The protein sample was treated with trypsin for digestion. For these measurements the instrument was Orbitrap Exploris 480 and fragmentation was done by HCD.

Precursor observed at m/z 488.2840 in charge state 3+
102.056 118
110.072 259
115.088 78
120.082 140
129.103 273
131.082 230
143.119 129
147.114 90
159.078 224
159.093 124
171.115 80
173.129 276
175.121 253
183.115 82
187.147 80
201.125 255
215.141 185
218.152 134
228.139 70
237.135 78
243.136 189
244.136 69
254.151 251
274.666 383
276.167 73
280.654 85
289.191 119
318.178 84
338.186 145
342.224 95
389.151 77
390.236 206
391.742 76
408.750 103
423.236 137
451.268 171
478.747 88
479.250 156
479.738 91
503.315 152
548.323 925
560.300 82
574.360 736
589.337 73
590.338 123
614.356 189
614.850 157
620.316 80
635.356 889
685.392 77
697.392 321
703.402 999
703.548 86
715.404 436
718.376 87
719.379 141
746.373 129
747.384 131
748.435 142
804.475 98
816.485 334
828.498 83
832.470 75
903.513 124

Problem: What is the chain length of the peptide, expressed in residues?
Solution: Residues: 13.

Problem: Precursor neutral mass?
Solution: 1461.830 Da, calculated as (m/z − 1.00728) × 3.

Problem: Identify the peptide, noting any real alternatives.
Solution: KAVVSETISPIYR [99%]

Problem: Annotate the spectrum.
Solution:
- 175.121: y1+
- 338.186: y2+
- 451.268: y3+
- 548.323: y4+
- 274.666: y4++
- 635.356: y5+
- 318.178: y5++
- 748.435: y6+
- 614.356: b6+
- 715.404: b7+
- 828.498: b8+
- 832.470: y7-NH3+
- 183.115: b2-NH3+
- 697.392: b7-H2O+
- 102.056: immonium E
Probable co-eluting peptide: ASLEALTAAK (2+), giving y1+ 147.114, b2+ 159.078, y2+ 218.152, y3+ 289.191, y4+ 390.236, y6+ 574.360, y7+ 703.402, y8+ 816.485